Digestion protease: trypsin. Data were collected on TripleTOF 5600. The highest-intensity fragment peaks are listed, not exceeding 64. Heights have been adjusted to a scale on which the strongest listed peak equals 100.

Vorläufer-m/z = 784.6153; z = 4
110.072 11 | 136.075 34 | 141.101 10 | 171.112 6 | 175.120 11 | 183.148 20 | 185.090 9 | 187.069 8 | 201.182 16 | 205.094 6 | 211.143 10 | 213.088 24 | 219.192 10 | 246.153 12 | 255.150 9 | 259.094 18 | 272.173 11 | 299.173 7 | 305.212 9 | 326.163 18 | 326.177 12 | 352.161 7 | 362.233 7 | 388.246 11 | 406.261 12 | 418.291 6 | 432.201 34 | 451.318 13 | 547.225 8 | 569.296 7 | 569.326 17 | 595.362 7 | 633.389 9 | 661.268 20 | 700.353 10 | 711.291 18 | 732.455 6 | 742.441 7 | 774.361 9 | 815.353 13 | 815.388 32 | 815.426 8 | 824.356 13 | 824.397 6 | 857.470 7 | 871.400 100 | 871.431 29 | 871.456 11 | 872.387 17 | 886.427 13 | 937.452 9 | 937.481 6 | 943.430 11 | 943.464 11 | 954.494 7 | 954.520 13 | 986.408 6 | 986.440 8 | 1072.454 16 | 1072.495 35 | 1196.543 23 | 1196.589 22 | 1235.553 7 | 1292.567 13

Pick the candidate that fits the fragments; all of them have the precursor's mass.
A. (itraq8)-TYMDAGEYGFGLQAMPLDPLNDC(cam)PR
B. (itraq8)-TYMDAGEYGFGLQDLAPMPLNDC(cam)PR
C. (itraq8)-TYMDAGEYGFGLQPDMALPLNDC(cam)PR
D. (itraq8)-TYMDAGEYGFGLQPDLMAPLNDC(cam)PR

The answer is A. The matched b and y ions number 18 for A, 16 for B, 16 for C and 16 for D.

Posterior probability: 0.99
Peak labels:
871.400,y7
1072.495,b7
136.075,Y immonium
432.201,y3
815.388,b4
213.088,internal DP
1196.589,y10
183.148,internal PL-CO
661.268,y5
569.326,b2
886.427,b5
1292.567,b9
406.261,b1
943.464,b6
175.120,y1
272.173,y2
211.143,internal PL
700.353,b3
305.212,whole tag
255.150,y2-NH3
774.361,y6
185.090,internal DP-CO
986.440,y8
547.225,y4
1235.553,b8
299.173,internal GLQ
171.112,internal GL